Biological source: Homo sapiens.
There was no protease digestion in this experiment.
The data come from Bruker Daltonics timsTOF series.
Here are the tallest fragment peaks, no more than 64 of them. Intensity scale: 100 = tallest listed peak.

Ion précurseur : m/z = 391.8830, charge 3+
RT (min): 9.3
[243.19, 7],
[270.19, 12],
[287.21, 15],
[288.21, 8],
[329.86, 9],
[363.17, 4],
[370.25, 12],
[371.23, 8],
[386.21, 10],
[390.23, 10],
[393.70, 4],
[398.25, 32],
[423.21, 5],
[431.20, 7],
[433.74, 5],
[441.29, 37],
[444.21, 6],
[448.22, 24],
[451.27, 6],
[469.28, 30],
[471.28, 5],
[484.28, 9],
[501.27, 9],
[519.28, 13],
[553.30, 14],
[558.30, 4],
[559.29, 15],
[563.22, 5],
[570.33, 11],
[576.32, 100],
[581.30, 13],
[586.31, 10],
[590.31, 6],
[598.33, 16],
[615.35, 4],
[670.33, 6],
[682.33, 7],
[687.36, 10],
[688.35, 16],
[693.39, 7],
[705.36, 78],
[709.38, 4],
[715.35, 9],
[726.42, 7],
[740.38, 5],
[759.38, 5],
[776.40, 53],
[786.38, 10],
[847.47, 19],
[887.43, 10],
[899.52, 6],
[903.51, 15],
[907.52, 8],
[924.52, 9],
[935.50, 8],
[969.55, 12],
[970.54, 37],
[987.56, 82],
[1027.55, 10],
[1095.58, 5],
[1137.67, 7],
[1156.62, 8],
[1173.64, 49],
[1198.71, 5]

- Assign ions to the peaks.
  448.22: y3; 576.32: y4; 705.36: y5; 776.40: y6; 270.19: b2; 398.25: b3; 469.28: b4; 598.33: b5; 726.42: b6; 969.55: b8; 431.20: y3-NH3; 558.30: y4-H2O; 559.29: y4-NH3; 687.36: y5-H2O; 887.43: y7-NH3; 444.21: y7-NH3++; 451.27: b4-H2O; 581.30: b5-NH3; 709.38: b6-NH3; 370.25: a3; 441.29: a4; 570.33: a5; 386.21: p-NH3+++; 1173.64: p; 501.27: int. EKRS

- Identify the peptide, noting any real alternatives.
  RLQAEKRSW
Est. probability: 0.99